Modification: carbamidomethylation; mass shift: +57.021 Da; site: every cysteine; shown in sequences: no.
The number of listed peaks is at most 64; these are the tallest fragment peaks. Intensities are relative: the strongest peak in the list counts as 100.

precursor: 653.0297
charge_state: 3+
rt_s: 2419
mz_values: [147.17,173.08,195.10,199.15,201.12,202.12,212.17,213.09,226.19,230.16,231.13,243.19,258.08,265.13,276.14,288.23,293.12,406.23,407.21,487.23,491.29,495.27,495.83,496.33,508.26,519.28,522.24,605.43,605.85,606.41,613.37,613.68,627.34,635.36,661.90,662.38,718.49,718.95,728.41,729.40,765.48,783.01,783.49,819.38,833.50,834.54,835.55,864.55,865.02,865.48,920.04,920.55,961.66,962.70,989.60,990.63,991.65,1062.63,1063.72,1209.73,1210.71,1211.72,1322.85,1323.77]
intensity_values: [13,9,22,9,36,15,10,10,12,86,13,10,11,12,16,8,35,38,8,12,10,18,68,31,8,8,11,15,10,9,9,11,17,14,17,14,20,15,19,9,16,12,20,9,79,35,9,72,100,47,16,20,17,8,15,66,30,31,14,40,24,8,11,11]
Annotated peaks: [(147.17, "y(1)"), (276.14, "y(2)"), (833.50, "y(7)"), (961.66, "y(8)"), (1062.63, "y(9)"), (1209.73, "y(10)"), (605.43, "y(10)++"), (1322.85, "y(11)"), (864.55, "y(14)++"), (230.16, "b(2)"), (212.17, "b(2)-H2O"), (213.09, "b(2)-NH3"), (522.24, "b(4) or y(4)"), (635.36, "b(5) or y(5)"), (661.90, "b(11)++ or y(11)++"), (783.01, "y(13)++ or b(13)-H2O++"), (834.54, "y(7) isotope"), (962.70, "y(8) isotope"), (1063.72, "y(9) isotope"), (1210.71, "y(10) isotope"), (1323.77, "y(11) isotope")]
Match: TQYELIFTKPTIFVEK
Conf.: 0.99
Modifications: none; Calculated mass: 1956.0608 Da; Error: +3.3 ppm; Intensity explained: 38%; Protein: Multifunctional fusion protein (rpo1C, A9A460); Residues: 155-170; Taxon: Nitrosopumilus maritimus; Neutral mass: 1956.067 Da

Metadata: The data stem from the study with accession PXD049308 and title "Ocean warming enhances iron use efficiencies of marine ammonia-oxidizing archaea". Sample: Nitrosopumilus maritimus SCM1. Sample conditions: strain: SCM1; material: whole cells; medium: trace metal clean medium with 1 mM ammonia. enzyme=trypsin. The instrument was Orbitrap Fusion. Fragment masses are of low resolution, good to about 0.5 m/z.